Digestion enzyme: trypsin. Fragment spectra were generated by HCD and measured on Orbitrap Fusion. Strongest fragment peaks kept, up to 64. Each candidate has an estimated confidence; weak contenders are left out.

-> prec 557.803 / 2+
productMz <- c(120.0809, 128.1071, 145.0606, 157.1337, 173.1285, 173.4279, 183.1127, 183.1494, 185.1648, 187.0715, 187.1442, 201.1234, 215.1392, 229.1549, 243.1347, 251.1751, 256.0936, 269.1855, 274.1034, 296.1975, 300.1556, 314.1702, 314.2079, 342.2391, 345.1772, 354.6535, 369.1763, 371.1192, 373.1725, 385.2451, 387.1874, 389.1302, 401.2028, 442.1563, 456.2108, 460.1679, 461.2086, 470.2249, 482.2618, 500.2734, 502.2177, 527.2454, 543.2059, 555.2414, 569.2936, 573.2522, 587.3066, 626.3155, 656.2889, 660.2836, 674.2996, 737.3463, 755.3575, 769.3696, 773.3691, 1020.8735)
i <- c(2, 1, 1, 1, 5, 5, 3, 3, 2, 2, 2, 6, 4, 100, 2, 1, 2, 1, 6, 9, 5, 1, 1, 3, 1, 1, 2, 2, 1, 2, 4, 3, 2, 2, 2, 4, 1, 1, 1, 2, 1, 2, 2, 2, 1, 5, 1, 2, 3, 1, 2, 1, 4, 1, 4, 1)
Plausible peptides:
#1 VTIADSGEIPL (99%)
PTMs: none | Calculated mass: 1113.5918 Da | Bond coverage: 7 of 10 | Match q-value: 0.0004 | Precursor neutral mass: 1113.591 Da
Peak annotations: 145.0606 (SG internal) | 173.1285 (a2) | 183.1127 (b2-H2O) | 187.0715 (AD internal) | 187.1442 (TI-CO internal) | 201.1234 (b2) | 215.1392 (TI internal) | 229.1549 (y2) | 243.1347 (EI internal) | 256.0936 (ADS-H2O internal) | 274.1034 (ADS internal) | 296.1975 (b3-H2O) | 300.1556 (IAD internal) | 314.2079 (b3) | 342.2391 (y3) | 385.2451 (b4) | 387.1874 (IADS internal) | 389.1302 (DSGE internal) | 401.2028 (TIAD internal) | 482.2618 (b5-H2O) | 500.2734 (b5) | 569.2936 (b6-H2O) | 587.3066 (b6) | 626.3155 (b7-H2O) | 755.3575 (b8-H2O) | 773.3691 (b8)